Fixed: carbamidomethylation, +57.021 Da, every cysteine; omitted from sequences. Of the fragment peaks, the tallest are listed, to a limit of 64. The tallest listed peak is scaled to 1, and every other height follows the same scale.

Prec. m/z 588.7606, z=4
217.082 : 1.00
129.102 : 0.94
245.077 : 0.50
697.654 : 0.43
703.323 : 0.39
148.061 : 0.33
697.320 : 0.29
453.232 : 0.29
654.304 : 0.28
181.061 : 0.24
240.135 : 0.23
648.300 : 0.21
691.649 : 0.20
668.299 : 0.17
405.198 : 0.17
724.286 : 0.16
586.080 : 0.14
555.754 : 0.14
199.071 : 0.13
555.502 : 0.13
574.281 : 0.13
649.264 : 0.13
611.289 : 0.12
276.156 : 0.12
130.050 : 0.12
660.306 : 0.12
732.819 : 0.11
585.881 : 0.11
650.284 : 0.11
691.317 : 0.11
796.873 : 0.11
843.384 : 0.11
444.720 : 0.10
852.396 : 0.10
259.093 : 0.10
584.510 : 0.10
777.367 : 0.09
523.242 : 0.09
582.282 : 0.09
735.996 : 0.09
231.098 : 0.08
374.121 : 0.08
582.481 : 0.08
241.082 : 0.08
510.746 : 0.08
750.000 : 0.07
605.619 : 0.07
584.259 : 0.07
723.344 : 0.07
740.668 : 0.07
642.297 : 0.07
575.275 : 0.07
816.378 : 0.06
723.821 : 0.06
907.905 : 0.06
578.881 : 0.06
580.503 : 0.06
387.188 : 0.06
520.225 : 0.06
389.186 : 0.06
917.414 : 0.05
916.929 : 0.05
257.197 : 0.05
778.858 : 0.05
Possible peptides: {"DEEEEKKEGEEDKKEDEKE": "confident"}
Formula: C94H150N24O46; Calculated monoisotopic mass: 2351.0136 Da; Error: -0.1 ppm; Intensity explained: 51%; Protein's organism: Trichoplusia ni
Explained peaks:
217.082 : 1.00 [a2]
129.102 : 0.94 [?]
245.077 : 0.50 [b2]
697.654 : 0.43 [?]
703.323 : 0.39 [y17^3]
148.061 : 0.33 [y1]
697.320 : 0.29 [?]
453.232 : 0.29 [y7^2]
654.304 : 0.28 [?]
181.061 : 0.24 [?]
240.135 : 0.23 [?]
648.300 : 0.21 [?]
691.649 : 0.20 [?]
668.299 : 0.17 [y11^2]
405.198 : 0.17 [y3]
724.286 : 0.16 [b12^2]
586.080 : 0.14 [?]
555.754 : 0.14 [?]
199.071 : 0.13 [?]
555.502 : 0.13 [?]
574.281 : 0.13 [y14^3]
649.264 : 0.13 [y5]
611.289 : 0.12 [?]
276.156 : 0.12 [y2]
130.050 : 0.12 [y1-H2O]
660.306 : 0.12 [y16^3]
732.819 : 0.11 [y12^2]
585.881 : 0.11 [?]
650.284 : 0.11 [?]
691.317 : 0.11 [?]
796.873 : 0.11 [y13^2]
843.384 : 0.11 [b14-H2O^2]
444.720 : 0.10 [y7-NH3^2]
852.396 : 0.10 [?]
259.093 : 0.10 [int(EE)]
584.510 : 0.10 [precursor-NH3^4]
777.367 : 0.09 [y6]
523.242 : 0.09 [?]
582.282 : 0.09 [?]
735.996 : 0.09 [?]
231.098 : 0.08 [int(EE-CO)]
374.121 : 0.08 [b3]
582.481 : 0.08 [?]
241.082 : 0.08 [int(EE-H2O)]
510.746 : 0.08 [y8^2]
750.000 : 0.07 [?]
605.619 : 0.07 [?]
584.259 : 0.07 [precursor-H2O^4]
723.344 : 0.07 [?]
740.668 : 0.07 [?]
642.297 : 0.07 [?]
575.275 : 0.07 [?]
816.378 : 0.06 [?]
723.821 : 0.06 [y12-H2O^2]
907.905 : 0.06 [b15-H2O^2]
578.881 : 0.06 [?]
580.503 : 0.06 [?]
387.188 : 0.06 [y3-H2O]
520.225 : 0.06 [y4]
389.186 : 0.06 [y6^2]
917.414 : 0.05 [?]
916.929 : 0.05 [y15-NH3^2]
257.197 : 0.05 [int(KK)]
778.858 : 0.05 [?]

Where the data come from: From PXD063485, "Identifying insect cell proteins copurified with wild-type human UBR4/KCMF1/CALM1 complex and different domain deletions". The sample under study is from Trichoplusia ni. Experimental condition: strain: High Five cells; material: purified recombinant human UBR4/KCMF1/CALM1 complex with copurified insect proteins; extract: HisTrap affinity and size-exclusion purification. The sample was digested using Asp-N. Data were collected with HCD fragmentation on Orbitrap Exploris 480.